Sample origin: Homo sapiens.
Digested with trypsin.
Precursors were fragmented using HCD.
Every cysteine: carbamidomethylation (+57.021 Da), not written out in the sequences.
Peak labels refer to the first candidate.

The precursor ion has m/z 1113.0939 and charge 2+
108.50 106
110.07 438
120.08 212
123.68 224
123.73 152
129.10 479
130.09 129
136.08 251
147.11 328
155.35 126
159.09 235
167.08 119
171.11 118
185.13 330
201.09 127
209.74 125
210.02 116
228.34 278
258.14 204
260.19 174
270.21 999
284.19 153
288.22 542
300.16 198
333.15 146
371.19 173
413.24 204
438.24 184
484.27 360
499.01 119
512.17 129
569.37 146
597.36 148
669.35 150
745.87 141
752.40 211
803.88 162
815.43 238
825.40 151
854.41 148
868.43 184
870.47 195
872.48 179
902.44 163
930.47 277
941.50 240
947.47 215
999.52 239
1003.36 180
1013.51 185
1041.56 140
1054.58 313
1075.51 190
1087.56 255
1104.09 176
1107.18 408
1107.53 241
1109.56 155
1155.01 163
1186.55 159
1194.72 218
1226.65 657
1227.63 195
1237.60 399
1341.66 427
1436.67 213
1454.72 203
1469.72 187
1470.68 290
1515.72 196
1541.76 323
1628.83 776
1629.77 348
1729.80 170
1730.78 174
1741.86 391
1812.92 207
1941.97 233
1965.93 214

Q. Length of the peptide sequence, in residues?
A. It contains 21 residues.

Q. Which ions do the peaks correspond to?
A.
y1-H2O	129.10
y1-NH3	130.09
imm(Y)	136.08
y1	147.11
b2	185.13
y2	260.19
b3	284.19
internal-AVEA	371.19
b4	413.24
b5	484.27
b6	597.36
y7	870.47
y8	941.50
b10	999.52
y9	1054.58
p-H2O++	1104.09
y11	1226.65
y12	1341.66
y14	1541.76
y15	1628.83
y17	1812.92
y18	1941.97

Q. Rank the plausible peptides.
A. LAVEALSSLDGDLAGRYYALK (confidence 0.99)

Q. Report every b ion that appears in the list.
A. b2, b3, b4, b5, b6 and b10.

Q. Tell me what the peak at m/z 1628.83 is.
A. The ion at m/z 1628.83 is y15, corresponding to the last 15 residues (SSLDGDLAGRYYALK), charge 1+.